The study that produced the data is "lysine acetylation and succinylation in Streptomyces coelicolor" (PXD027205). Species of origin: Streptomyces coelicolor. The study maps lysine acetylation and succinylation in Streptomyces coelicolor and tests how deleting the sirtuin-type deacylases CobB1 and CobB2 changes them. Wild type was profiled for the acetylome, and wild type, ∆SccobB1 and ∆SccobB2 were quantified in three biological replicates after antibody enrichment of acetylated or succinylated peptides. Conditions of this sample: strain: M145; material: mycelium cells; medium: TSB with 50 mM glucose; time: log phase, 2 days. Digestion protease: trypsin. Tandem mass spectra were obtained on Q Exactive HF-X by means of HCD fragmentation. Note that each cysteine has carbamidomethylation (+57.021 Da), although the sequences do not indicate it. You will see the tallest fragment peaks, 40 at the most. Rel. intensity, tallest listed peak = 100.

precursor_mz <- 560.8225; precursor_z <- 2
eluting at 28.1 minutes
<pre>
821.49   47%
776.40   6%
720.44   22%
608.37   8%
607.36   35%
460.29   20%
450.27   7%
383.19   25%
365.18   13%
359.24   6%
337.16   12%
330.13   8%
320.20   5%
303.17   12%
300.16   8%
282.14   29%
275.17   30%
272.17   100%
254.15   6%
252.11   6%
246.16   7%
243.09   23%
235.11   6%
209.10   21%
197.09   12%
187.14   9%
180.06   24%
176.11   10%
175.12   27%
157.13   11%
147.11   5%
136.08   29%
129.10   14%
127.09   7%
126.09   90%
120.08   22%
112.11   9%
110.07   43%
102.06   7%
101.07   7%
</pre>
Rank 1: EK(ac)TLFTIAR (0.99)
Chemical formula: C51H85N13O15
Error: +1.5 ppm
Share of listed intensity explained: 44%
Bond coverage: 7 of 8
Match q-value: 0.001
Protein match: Small ribosomal subunit protein uS4 (rpsD, Q9KXP5)
Residues whose order the peaks leave open: E1-K2
Fragment ions: imm(K(ac)-NH3) (126.09), y7+ (821.49), y5+ (607.36), b2-H2O+ (282.14), y1+ (175.12), b3-H2O+ (383.19), imm(F) (120.08), y6+ (720.44), y4+ (460.29), b2+ (300.16), y2+ (246.16), a1+ (102.06), y3+ (359.24)